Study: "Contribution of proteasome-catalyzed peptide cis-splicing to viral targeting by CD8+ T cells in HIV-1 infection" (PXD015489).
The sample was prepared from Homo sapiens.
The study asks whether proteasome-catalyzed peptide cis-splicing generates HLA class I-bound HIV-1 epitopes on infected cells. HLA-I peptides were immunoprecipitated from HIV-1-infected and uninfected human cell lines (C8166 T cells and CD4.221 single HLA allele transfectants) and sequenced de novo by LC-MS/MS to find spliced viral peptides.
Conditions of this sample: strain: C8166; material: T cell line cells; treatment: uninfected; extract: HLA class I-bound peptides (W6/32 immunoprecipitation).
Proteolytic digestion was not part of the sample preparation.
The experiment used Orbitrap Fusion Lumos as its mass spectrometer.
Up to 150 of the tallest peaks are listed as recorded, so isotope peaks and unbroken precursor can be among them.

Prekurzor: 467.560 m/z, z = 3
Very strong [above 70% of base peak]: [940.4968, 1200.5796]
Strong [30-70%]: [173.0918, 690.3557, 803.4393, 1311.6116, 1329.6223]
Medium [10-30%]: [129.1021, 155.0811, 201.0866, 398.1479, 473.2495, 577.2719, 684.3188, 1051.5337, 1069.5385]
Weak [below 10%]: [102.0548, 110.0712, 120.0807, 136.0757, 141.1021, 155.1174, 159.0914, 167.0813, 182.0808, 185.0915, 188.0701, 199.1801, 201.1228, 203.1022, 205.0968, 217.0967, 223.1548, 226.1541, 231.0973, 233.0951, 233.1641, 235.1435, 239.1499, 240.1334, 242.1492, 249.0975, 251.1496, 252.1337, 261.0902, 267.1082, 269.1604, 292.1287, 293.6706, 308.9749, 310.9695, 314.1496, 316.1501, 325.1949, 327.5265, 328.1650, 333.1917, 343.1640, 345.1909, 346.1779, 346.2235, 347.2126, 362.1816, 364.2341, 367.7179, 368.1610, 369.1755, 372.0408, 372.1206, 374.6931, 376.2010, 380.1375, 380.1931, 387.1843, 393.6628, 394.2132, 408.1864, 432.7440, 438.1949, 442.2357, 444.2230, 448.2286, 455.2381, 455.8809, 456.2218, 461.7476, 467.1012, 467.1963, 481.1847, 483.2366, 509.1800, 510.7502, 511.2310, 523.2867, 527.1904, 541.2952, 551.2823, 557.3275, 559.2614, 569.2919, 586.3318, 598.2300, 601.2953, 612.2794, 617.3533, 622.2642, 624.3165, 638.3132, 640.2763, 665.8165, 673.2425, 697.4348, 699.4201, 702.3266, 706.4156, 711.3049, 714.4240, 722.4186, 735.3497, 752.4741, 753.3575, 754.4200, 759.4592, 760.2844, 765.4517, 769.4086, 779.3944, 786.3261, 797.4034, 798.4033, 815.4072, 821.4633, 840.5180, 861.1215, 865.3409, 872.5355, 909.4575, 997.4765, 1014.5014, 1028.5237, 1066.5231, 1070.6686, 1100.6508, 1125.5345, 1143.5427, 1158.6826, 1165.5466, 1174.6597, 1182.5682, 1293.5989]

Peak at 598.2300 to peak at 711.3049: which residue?
Peak-to-peak difference 113.0749; matches leucine or isoleucine (L/I), residue mass 113.0841.

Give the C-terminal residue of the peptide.
That is tryptophan (W).

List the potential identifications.
AEMEHLLERSW
Assignment confidence: almost certain

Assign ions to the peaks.
102.0548 is imm(E), 110.0712 is imm(H), 159.0914 is imm(W), 173.0918 is a2, 201.0866 is b2, 205.0968 is y1, 223.1548 is int. HL-CO, 233.0951 is int. EM-CO, 249.0975 is int. EH-H2O, 251.1496 is int. HL, 261.0902 is int. EM, 267.1082 is int. EH, 292.1287 is y2, 362.1816 is int. EHL-H2O, 364.2341 is int. HLL, 380.1375 is int. MEH-H2O, 380.1931 is int. EHL, 398.1479 is int. MEH, 448.2286 is y3, 461.7476 is y7-H2O 2+, 511.2310 is int. MEHL, 527.1904 is int. EMEH, 559.2614 is y4-H2O, 577.2719 is y4, 598.2300 is b5, 690.3557 is y5, 711.3049 is b6, 803.4393 is y6, 940.4968 is y7, 1051.5337 is y8-H2O, 1069.5385 is y8, 1182.5682 is y9-H2O, 1200.5796 is y9, 1311.6116 is y10-H2O, 1329.6223 is y10

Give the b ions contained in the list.
b2, b5 and b6.

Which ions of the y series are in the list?
y1, y2, y3, y4, y5, y6, y7, y8, y9 and y10.